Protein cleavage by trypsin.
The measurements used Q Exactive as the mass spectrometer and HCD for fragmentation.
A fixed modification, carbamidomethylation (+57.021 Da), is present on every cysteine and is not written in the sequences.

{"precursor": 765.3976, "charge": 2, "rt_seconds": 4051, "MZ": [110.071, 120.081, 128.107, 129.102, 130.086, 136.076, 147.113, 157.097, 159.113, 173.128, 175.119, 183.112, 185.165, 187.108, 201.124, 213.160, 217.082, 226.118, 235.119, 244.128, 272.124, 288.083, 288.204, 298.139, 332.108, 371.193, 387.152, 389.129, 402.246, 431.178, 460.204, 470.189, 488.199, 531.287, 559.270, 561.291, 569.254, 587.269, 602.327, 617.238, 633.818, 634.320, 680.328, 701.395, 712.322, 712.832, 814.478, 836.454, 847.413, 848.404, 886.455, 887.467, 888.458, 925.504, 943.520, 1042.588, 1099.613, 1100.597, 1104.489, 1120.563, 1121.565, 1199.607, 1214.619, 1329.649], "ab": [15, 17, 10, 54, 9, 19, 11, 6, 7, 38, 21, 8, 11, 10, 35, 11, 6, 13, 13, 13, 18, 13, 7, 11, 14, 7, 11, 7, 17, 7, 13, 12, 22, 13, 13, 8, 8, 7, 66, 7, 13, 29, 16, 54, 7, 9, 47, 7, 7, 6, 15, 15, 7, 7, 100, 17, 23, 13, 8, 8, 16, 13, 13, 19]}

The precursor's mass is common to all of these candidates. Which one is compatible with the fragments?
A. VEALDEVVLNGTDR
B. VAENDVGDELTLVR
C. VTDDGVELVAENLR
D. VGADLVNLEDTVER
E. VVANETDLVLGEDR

Pick C, VTDDGVELVAENLR.

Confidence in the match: high
Explained peaks: 175.12: y1+, 288.20: y2+, 402.25: y3+, 531.29: y4+, 602.33: y5+, 701.40: y6+, 814.48: y7+, 943.52: y8+, 1042.59: y9+, 1099.61: y10+, 201.12: b2+, 431.18: b4+, 488.20: b5+, 587.27: b6+, 925.50: y8-H2O+, 183.11: b2-H2O+, 298.14: b3-H2O+, 470.19: b5-H2O+, 569.25: b6-H2O+, 173.13: a2+, 460.20: a5+, 559.27: a6+, 129.10: int. GV-CO, 157.10: int. GV, 185.17: int. LV-CO, 213.16: int. LV, 217.08: int. TD, 272.12: int. DGV, 288.08: int. DDG, 332.11: int. TDD, 387.15: int. DDGV, 389.13: int. TDDG